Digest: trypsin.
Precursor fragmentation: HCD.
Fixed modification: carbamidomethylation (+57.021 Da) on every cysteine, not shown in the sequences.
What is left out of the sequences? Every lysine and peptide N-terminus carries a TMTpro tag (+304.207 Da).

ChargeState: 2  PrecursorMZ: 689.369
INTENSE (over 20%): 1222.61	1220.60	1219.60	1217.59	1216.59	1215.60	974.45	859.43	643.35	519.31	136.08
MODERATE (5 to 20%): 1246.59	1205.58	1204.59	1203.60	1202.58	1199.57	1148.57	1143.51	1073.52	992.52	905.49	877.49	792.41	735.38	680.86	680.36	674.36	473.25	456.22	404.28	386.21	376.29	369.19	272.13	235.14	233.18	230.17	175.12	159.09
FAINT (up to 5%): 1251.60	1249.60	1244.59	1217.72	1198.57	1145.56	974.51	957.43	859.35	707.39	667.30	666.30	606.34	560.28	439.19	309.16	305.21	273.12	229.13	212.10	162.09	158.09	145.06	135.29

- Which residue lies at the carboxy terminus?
  It is arginine (R).

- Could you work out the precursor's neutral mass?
  Taking the proton mass 1.00728 off the m/z and then multiplying by 2 gives 1376.723 Da.

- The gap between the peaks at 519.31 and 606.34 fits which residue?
  The step is 87.03; serine (S) has residue mass 87.03 and matches it.

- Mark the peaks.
  158.09 (y1-NH3); 175.12 (y1); 212.10 (internal PN); 272.13 (y2-NH3); 305.21 (cleaved tag); 369.19 (y3-NH3); 376.29 (a1); 386.21 (y3); 404.28 (b1); 456.22 (y4-NH3); 473.25 (y4); 519.31 (b2); 606.34 (b3); 643.35 (y6); 680.36 (precursor-H2O^2); 680.86 (precursor-NH3^2); 707.39 (a4); 735.38 (b4); 792.41 (b5); 859.43 (y8); 877.49 (a6); 905.49 (b6); 957.43 (y9-NH3); 974.45 (y9); 974.51 (b7-H2O); 992.52 (b7)

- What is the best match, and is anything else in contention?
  {"VDSEGISPNR": 0.99}